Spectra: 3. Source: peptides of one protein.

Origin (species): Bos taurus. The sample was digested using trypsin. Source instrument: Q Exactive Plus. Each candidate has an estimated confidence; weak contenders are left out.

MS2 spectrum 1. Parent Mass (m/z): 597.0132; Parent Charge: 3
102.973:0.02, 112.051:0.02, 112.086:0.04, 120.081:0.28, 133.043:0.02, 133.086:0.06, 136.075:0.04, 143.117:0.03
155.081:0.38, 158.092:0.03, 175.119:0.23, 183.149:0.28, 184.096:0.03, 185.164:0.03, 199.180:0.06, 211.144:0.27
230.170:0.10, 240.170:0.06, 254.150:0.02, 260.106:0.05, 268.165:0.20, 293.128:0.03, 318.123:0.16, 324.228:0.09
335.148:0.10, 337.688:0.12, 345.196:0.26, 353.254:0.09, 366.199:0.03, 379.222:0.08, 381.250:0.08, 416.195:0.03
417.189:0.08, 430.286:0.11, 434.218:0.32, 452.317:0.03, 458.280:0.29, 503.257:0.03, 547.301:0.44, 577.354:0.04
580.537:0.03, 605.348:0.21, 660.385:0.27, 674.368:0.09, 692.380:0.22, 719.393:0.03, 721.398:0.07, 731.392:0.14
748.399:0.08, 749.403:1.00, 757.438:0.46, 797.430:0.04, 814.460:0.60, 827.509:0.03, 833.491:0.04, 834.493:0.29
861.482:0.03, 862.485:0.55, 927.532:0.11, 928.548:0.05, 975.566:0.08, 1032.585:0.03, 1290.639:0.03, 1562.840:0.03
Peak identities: 749.40 b5; 814.46 y7; 862.49 b6; 757.44 y6; 547.30 y4; 155.08 internal GP; 434.22 y3; 834.49 a6; 458.28 b2; 120.08 immonium F; 183.15 internal PL-CO; 211.14 internal PL; 660.39 y5; 345.20 b1; 175.12 y1; 692.38 b4; 605.35 b3; 268.17 internal IGP; 318.12 y2-NH3; 731.39 b5-H2O; 430.29 a2; 230.17 cleaved tag; 335.15 y2; 674.37 b4-H2O; 324.23 internal PLI; 379.22 y6 2+; 417.19 y3-NH3; 975.57 b7; 381.25 internal LIGP; 260.11 internal VC[Carbamidomethyl]; 577.35 a3; 797.43 y7-NH3; 112.09 immonium R-NH3; 158.09 y1-NH3; 1032.59 b8; 133.04 immonium C(cam)
Interpretation: [TMT6plex]-DLFSGLIGPLIVC[Carbamidomethyl]R
Probability correct: 0.99

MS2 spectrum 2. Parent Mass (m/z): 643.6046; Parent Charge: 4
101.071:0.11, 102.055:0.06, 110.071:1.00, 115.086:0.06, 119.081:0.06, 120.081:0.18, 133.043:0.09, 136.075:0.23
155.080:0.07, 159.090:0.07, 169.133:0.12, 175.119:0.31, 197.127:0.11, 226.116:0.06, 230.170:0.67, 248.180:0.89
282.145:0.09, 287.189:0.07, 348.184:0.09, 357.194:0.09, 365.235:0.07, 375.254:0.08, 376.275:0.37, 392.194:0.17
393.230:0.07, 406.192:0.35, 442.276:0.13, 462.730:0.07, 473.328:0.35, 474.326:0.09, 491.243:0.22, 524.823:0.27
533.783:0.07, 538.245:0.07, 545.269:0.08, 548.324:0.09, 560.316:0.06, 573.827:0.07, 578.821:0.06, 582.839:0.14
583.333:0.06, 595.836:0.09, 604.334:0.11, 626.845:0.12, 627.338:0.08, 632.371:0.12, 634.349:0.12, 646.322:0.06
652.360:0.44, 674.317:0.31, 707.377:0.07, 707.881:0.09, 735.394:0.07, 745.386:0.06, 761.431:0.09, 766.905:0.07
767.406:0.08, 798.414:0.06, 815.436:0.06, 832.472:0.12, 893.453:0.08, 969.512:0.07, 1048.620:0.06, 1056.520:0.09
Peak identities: 110.07 immonium H; 230.17 cleaved tag; 376.28 y1; 406.19 b5 2+; 674.32 b4; 491.24 b7 2+; 832.47 y6; 101.07 immonium Q; 604.33 b9 2+; 548.32 y3; 761.43 y5; 545.27 b3; 462.73 b6 2+; 287.19 b1; 646.32 a4; 745.39 b12 2+; 815.44 y6-NH3; 102.06 immonium E
Interpretation: [TMT6plex]-GEEEHLGILGPQLHANVGDK[TMT6plex]
Probability correct: 0.99

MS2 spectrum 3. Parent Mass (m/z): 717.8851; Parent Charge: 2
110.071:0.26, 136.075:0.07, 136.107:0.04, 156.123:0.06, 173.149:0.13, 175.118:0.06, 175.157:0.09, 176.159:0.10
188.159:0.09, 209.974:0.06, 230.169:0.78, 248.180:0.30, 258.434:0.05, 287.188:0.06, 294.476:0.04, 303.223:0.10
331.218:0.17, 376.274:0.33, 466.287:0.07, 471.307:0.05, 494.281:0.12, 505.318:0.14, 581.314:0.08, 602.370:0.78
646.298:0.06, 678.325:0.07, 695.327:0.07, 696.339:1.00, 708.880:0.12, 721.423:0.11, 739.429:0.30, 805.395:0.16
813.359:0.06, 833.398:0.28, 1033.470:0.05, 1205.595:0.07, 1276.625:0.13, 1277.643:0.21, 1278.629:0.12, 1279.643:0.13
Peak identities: 696.34 b4; 602.37 y3; 230.17 cleaved tag; 376.27 y1; 739.43 y4; 833.40 b5; 110.07 immonium H; 331.22 b1; 505.32 y2; 708.88 precursor-H2O 2+; 494.28 b2; 721.42 y4-H2O; 303.22 a1; 581.31 b3; 466.29 a2; 136.08 immonium Y; 678.33 b4-H2O
Interpretation: [TMT6plex]-TYSDHPEK[TMT6plex]
Probability correct: 0.99

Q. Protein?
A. ferroxidase (CP, A0AAA9T0U0).

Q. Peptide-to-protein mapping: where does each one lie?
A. GEEEHLGILGPQLHANVGDK (790-809), DLFSGLIGPLIVCR (878-891), TYSDHPEK (927-934).

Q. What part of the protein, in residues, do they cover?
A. Out of 1063 residues, 42; that is 4%.